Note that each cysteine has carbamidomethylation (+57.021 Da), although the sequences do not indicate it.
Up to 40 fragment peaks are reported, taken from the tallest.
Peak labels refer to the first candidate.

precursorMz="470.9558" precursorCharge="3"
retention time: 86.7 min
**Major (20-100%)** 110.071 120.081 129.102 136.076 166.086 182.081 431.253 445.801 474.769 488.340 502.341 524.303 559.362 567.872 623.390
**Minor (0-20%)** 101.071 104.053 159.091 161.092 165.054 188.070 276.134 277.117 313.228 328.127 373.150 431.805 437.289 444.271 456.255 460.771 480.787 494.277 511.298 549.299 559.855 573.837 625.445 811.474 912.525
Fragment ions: y1 at 166.086, b5 at 625.445, b5²⁺ at 313.228, b8²⁺ at 445.801, b9²⁺ at 502.341, b10²⁺ at 559.362, b11²⁺ at 623.390, y2-H2O at 276.134, y2-NH3 at 277.117, b8-NH3²⁺ at 437.289, imm(Q) at 101.071, imm(F) at 120.081
ID: KRLKVPPAINQF
Chance of being right: 90%
Modifications: none; Precursor mass error: -3.6 ppm; Backbone bonds with an ion: 5 of 11; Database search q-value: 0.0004; Source protein: Large ribosomal subunit protein eL8 (RPL7A, P62424); Protein positions: 72-83; Taxon: Homo sapiens; Measured neutral mass: 1409.846 Da; Order not fixed by the main ion series: K1-V5, P6-A8

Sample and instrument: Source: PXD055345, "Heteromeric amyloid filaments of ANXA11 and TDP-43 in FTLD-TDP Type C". Taxon: Homo sapiens. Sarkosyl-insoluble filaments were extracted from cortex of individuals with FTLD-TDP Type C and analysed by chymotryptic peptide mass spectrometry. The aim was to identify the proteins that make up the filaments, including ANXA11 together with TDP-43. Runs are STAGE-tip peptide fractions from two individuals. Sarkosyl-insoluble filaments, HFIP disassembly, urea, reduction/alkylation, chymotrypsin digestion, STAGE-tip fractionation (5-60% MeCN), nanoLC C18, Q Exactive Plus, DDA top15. Conditions of this sample: material: prefrontal cortex, sarkosyl-insoluble filament extract; clinical group: FTLD-TDP type C; extract: sarkosyl-insoluble, chymotrypsin digest; fraction: 5. Digestion of the proteins employed chymotrypsin. Instrument = Q Exactive Plus; fragmentation = HCD.